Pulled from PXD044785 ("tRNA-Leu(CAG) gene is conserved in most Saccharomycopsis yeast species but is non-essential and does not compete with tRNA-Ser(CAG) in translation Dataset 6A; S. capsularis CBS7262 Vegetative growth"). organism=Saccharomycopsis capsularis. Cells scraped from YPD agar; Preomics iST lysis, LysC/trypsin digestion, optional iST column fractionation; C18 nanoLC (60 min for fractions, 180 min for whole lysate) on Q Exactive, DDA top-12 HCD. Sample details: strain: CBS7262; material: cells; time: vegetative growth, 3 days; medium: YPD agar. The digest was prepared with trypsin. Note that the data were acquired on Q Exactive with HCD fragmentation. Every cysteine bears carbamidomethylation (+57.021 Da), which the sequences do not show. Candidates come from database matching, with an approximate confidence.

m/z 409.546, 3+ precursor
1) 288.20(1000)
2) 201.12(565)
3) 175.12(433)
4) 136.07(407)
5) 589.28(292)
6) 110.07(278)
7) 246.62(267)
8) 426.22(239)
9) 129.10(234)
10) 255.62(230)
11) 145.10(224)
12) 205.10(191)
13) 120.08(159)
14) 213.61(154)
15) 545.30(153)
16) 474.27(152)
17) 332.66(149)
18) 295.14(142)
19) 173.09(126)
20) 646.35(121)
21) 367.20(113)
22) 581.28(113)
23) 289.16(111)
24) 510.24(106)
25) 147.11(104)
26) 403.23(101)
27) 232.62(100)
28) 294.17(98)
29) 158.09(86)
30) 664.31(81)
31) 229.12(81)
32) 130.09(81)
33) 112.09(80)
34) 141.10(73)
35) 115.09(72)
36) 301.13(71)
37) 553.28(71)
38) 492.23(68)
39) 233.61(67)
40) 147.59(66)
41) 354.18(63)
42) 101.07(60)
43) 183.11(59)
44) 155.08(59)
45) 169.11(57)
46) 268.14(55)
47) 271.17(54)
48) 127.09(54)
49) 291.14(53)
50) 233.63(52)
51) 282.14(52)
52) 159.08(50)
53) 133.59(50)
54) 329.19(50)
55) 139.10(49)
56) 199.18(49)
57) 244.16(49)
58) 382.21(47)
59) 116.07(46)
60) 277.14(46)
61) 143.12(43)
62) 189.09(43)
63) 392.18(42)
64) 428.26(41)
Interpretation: RHDTATAADLR
ID confidence: high
Chemical formula: C49H83N19O18
Monoisotopic mass: 1225.6163 Da
Share of listed intensity explained: 60%
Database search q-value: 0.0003
Protein: Chaperone ATPase (DASC09_013090, A0AAV5QGY0)
Position in protein: 497-507
Precursor neutral mass: 1225.616 Da
Order taken from the database: R1-H2
Marked peaks: Imm-H 110.07; Imm-R-NH3 112.09; TA-CO internal 145.10; b2^2+ 147.59; TA-H2O internal 155.08; y1-NH3 158.09; TA internal 173.09; y1 175.12; DL-CO internal 201.12; b3^2+ 205.10; DL internal 229.12; b4-H2O^2+ 246.62; b4^2+ 255.62; y2-NH3 271.17; b2-NH3 277.14; b5-H2O^2+ 282.14; y2 288.20; b5^2+ 291.14; b2 294.17; b6-H2O^2+ 332.66; y3 403.23; y4 474.27; b4-H2O 492.23; b4 510.24; y5 545.30; a5 553.28; b5 581.28; y6 646.35; b6-H2O 664.31